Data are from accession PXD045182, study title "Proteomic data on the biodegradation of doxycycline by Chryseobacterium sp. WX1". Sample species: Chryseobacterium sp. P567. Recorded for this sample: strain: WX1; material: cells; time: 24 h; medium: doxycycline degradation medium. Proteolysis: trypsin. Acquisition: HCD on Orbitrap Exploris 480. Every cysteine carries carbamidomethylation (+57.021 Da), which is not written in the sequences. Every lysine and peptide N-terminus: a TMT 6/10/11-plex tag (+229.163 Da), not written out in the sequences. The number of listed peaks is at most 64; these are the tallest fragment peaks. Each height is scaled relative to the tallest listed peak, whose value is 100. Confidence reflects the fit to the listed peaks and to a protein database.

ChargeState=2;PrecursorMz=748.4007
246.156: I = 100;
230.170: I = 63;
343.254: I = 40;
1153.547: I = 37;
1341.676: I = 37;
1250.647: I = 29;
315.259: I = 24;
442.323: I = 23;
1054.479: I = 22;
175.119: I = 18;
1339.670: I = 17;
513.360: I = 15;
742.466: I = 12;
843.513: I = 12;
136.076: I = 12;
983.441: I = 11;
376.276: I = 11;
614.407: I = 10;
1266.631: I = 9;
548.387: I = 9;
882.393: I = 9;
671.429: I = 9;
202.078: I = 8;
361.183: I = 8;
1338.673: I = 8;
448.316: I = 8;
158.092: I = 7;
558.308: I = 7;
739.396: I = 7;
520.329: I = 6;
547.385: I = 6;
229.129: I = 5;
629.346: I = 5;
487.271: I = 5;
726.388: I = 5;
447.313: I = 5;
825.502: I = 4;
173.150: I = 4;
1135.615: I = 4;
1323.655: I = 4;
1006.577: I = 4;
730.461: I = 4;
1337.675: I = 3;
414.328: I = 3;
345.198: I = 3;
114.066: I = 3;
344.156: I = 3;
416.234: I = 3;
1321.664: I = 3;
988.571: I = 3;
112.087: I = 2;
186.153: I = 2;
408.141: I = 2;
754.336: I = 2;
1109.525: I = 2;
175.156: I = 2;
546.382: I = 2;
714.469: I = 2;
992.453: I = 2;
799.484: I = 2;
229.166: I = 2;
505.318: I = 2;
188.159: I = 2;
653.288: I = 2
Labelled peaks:
* 175.12 = y1
* 246.16 = y2
* 361.18 = y3
* 653.29 = y5
* 754.34 = y6
* 882.39 = y8
* 983.44 = y9
* 1054.48 = y10
* 1153.55 = y11
* 343.25 = b1
* 442.32 = b2
* 513.36 = b3
* 614.41 = b4
* 671.43 = b5
* 742.47 = b6
* 843.51 = b7
* 1006.58 = b8
* 1135.62 = b9
* 1250.65 = b10
* 158.09 = y1-NH3
* 229.13 = y2-NH3
* 344.16 = y3-NH3
* 825.50 = b7-H2O
* 988.57 = b8-H2O
* 315.26 = a1
* 414.33 = a2
* 714.47 = a6
* 739.40 = parent-H2O²⁺
* 408.14 = int YED
* 112.09 = imm(R-NH3)
* 136.08 = imm(Y)
* 230.17 = tag ion
Candidate: IVATGATYEDAR
Assignment confidence: very high, 99%
Modified residues: only the fixed ones
Chemical formula: C62[13C]4H107N16[15N]O22
Calculated mass: 1494.7881 Da
Precursor mass error: -0.8 ppm
Matched intensity: 72%
Observed mass: 1494.787 Da
Residues whose order the peaks leave open: none